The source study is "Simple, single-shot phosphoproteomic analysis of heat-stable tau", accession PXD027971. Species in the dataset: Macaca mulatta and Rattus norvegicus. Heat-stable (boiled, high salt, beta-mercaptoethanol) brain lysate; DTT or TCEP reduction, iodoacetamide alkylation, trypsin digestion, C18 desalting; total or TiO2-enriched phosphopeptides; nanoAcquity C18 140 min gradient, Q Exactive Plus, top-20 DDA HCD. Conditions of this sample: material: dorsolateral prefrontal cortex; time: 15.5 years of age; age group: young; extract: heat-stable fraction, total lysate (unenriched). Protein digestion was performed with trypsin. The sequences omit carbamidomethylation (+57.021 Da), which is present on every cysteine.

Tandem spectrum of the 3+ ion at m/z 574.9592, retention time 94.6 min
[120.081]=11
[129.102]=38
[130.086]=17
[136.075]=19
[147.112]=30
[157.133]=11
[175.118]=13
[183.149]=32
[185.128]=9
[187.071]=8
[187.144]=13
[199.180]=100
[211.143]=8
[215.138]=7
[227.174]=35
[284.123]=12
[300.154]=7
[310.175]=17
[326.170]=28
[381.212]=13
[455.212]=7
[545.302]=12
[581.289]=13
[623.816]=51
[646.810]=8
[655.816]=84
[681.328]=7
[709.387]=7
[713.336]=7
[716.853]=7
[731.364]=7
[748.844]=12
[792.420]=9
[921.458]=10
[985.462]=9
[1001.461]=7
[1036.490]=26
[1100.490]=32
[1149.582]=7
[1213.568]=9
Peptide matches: {"ILADPLDEM(+15.99)KAEAYK": "99%"}
Modifications: oxidation on M9 | Calculated monoisotopic mass: 1721.8546 Da
What each peak is:
| m/z | ion |
|---|---|
| 129.102 | y1-H2O+ |
| 130.086 | y1-NH3+ |
| 136.075 | Y immonium |
| 147.112 | y1+ |
| 157.133 | int(LA-CO) |
| 183.149 | int(PL-CO) |
| 185.128 | int(LA) |
| 187.071 | int(AD) |
| 199.180 | a2+ |
| 211.143 | int(PL) |
| 227.174 | b2+ |
| 284.123 | int(ADP) |
| 300.154 | int(LAD) |
| 310.175 | y2+ |
| 326.170 | int(DPL) |
| 381.212 | y3+ |
| 455.212 | int(PLDE) |
| 581.289 | y5+ |
| 623.816 | y11-CH4SO++ |
| 646.810 | y11-H2O++ |
| 655.816 | y11++ |
| 681.328 | y12-CH4SO++ |
| 709.387 | y6+ |
| 713.336 | y12++ |
| 716.853 | y13-CH4SO++ |
| 748.844 | y13++ |
| 792.420 | y7-CH4SO+ |
| 921.458 | y8-CH4SO+ |
| 985.462 | y8+ |
| 1036.490 | y9-CH4SO+ |
| 1100.490 | y9+ |
| 1149.582 | y10-CH4SO+ |
| 1213.568 | y10+ |